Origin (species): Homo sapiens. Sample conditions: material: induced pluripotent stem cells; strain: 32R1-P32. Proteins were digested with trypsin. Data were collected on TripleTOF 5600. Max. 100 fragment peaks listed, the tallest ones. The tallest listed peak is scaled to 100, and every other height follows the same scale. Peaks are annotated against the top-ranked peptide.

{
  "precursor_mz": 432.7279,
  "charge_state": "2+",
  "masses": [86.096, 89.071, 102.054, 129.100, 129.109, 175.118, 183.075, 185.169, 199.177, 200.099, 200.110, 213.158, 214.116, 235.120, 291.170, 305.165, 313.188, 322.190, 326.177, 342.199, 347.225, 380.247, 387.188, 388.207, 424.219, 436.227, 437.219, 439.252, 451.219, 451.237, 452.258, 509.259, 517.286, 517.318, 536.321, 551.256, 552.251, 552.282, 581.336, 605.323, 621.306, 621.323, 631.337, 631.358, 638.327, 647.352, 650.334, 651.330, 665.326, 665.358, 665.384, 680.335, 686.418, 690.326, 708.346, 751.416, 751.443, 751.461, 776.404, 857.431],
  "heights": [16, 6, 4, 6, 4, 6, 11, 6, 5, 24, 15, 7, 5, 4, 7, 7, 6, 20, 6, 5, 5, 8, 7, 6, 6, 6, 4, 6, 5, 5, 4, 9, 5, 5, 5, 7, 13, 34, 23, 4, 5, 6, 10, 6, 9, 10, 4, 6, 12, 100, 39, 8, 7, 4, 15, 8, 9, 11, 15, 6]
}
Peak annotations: 175.118 is y1, 322.190 is y2, 451.237 is y3, 552.282 is y4, 665.358 is y5, 200.099 is b2, 313.188 is b3, 305.165 is y2-NH3, 647.352 is y5-H2O, 776.404 is y6-NH3, 388.207 is y6-H2O++, 183.075 is b2-NH3, 424.219 is parent-NH3++, 86.096 is L/I immonium, 102.054 is E immonium
Candidate: AQLTEFR 98%
Calculated mass: 863.4501 Da
Precursor error: -10.2 ppm
Explained intensity: 43%
From protein: Origin recognition complex subunit 2 (ORC2, Q13416)
Precursor neutral mass: 863.441 Da
Order not fixed by the main ion series: A1-Q2